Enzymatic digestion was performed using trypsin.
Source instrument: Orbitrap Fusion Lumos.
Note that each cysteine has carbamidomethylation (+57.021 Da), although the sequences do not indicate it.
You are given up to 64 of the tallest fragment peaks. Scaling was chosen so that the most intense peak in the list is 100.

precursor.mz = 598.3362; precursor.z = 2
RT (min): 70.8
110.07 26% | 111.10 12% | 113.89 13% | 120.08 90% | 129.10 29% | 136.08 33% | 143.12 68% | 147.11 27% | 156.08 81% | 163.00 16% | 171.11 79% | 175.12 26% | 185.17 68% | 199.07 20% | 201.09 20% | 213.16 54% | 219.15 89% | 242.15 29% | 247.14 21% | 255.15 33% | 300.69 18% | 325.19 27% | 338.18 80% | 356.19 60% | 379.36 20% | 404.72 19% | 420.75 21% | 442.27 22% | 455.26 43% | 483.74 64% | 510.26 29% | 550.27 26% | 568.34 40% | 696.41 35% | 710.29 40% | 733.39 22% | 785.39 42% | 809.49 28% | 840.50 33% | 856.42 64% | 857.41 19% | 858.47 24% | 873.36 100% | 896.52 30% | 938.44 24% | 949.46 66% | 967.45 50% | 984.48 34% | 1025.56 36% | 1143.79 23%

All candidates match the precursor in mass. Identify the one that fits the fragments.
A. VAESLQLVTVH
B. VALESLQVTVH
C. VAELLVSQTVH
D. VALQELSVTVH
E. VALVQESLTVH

Option A, VAESLQLVTVH.

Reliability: near certain
Explained peaks:
ion	m/z
H immonium	110.07
a2	143.12
y1	156.08
b2	171.11
y2	255.15
y3-H2O	338.18
y3	356.19
int(SLQL)	442.27
y4	455.26
y5	568.34
y6	696.41
y7	809.49
y8	896.52
y9	1025.56